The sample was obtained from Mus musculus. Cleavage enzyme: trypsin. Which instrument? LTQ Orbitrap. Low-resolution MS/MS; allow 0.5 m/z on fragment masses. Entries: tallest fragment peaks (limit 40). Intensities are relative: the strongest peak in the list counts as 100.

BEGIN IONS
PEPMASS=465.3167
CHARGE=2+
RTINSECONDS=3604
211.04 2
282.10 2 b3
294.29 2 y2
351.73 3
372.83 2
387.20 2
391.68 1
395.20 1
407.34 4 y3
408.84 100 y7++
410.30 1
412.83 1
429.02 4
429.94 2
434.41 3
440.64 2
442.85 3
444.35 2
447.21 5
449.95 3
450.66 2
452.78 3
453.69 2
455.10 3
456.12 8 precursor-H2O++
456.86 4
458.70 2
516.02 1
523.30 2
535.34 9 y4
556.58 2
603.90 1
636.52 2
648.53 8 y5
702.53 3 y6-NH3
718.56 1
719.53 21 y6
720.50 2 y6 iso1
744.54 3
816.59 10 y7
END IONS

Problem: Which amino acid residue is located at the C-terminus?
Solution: Arginine (R)

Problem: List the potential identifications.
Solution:
* IPALQILR(+6.02)	confident, 99%

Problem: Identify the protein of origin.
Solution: Small ribosomal subunit protein mS39 (Ptcd3, Q14C51), residues 350 to 357.